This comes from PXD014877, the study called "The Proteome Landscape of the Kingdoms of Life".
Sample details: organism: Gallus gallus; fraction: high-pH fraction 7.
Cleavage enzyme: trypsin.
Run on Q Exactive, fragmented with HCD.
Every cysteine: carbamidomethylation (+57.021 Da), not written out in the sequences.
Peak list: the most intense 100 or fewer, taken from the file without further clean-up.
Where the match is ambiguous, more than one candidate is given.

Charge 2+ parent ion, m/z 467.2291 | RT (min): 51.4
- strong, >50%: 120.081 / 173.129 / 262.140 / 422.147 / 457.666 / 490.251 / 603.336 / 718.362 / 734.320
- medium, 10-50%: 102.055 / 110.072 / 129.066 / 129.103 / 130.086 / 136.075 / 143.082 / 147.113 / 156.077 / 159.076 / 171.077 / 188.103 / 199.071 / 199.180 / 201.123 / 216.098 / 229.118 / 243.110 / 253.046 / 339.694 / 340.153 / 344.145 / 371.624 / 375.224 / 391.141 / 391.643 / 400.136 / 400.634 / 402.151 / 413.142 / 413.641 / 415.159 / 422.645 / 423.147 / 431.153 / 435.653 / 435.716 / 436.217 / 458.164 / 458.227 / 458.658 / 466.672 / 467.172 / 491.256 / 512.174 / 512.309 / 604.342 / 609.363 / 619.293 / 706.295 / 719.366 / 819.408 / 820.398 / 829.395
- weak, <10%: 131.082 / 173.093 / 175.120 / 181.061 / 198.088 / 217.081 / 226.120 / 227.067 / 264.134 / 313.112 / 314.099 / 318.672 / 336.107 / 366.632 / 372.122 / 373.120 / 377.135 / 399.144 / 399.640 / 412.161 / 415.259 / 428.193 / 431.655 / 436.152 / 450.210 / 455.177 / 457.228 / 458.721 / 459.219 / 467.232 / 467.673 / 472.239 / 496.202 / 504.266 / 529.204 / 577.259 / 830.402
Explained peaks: 718.362 y6; 490.251 y4; 262.140 y2; 603.336 y5; 147.113 y1; 188.103 a2; 375.224 y3; 129.103 y1-H2O; 344.145 internal-DID; 216.098 b2; 130.086 y1-NH3; 719.366 y6 13C; 819.408 y7; 199.071 b2-NH3; 491.256 y4 13C; 604.342 y5 13C; 458.227 precursor-H2O²⁺; 458.721 precursor-NH3²⁺; 314.099 b3-NH3; 457.228 internal-DIDL; 459.219 precursor-NH3²⁺ 13C; 198.088 b2-H2O; 467.232 precursor²⁺; 472.239 y4-H2O; 313.112 b3-H2O
Proposed sequence: NTDIDLDK
Est. probability: 50%
Competing matches: NTDLDLDK, 50%
Neutral mass: 932.444 Da